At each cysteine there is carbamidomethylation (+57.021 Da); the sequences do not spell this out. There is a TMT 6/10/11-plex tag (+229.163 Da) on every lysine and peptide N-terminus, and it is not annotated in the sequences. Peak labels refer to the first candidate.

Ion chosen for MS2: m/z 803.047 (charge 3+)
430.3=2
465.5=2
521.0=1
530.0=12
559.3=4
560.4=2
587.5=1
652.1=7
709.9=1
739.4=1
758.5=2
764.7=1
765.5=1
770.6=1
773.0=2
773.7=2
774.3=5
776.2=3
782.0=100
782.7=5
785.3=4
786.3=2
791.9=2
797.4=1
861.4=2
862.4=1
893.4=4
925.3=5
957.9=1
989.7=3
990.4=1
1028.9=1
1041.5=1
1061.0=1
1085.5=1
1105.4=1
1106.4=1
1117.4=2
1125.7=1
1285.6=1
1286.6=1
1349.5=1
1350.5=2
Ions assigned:
m/z 559.3: y5
m/z 530.0: y9²⁺
m/z 652.1: y11²⁺
m/z 774.3: y13²⁺
m/z 1349.5: b10
m/z 989.7: b15²⁺
Ranking:
- ANAM[+15.9949]LDEDEDERVDEAALR 0.99
Mods: oxidation on M4 | Molecular formula: C94[13C]4H160N27[15N]O40S | Share of listed intensity explained: 16% | Bond coverage: 5 of 18 | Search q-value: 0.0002 | Taxon: Homo sapiens

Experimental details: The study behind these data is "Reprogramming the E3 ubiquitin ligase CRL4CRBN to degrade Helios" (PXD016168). Species sampled: Homo sapiens. Sample details: run type: fraction series; strain: Jurkat; material: cells; health: T-cell acute lymphoblastic leukemia cell line; time: 4 hours; tmt channels: vehicle (DMSO) x3, ALV1 1 µM, ALV2 1 µM; fraction: 1. Digested with trypsin. The instrument was Orbitrap Fusion Lumos, and the fragmentation method was CID. Fragment m/z values are accurate only to about 0.5.